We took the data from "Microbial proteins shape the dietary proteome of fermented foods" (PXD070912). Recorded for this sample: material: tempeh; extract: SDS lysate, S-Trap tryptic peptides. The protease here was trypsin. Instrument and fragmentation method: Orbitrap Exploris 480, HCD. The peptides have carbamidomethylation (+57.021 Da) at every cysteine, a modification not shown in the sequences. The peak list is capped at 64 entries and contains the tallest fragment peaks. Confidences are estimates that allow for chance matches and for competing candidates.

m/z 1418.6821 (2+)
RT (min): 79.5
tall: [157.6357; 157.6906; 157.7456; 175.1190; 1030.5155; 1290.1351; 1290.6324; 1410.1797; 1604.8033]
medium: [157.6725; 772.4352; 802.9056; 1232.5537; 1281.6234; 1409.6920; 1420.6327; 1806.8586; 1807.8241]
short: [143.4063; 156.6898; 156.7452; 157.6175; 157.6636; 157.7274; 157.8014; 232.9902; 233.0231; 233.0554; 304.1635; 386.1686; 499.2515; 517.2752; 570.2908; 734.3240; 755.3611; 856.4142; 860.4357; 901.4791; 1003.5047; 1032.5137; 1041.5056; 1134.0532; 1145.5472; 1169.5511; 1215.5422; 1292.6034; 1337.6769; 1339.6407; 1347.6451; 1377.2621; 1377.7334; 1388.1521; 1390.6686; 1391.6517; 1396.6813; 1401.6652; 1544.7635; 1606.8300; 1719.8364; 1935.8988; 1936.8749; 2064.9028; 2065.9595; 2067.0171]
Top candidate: AADQIAGQTFNDVGRFDEEGVVNVER 99%
Elemental formula: C120H186N36O44
Theoretical neutral mass: 2835.3424 Da
Bonds covered: 17 of 25
Measured neutral mass: 2835.350 Da
Fragment assignments:
* 175.1190 = y1 +R
* 304.1635 = y2 +E
* 517.2752 = y4 +NV
* 772.4352 = y7 +GVV
* 901.4791 = y8 +E
* 1030.5155 = y9 +E
* 1145.5472 = y10 +D
* 1292.6034 = y11 +F
* 1604.8033 = y14 +VGR
* 802.9056 = y14++
* 1719.8364 = y15 +D
* 1041.5056 = y18++ +TFN
* 1134.0532 = y20++ +GQ
* 1169.5511 = y21++ +A
* 1290.1351 = y23++ +QI
* 1347.6451 = y24++ +D
* 386.1686 = b4
* 499.2515 = b5 +I
* 570.2908 = b6 +A
* 755.3611 = b8 +GQ
* 856.4142 = b9 +T
* 1232.5537 = b12 +FND
* 1544.7635 = b15 +VGR
* 1806.8586 = b17 +FD
* 1935.8988 = b18 +E
* 2064.9028 = b19 +E
* 1281.6234 = y23-NH3++
* 1215.5422 = b12-NH3
* 1409.6920 = p-H2O++
* 1410.1797 = p-NH3++
* 1290.6324 = y23++ isotope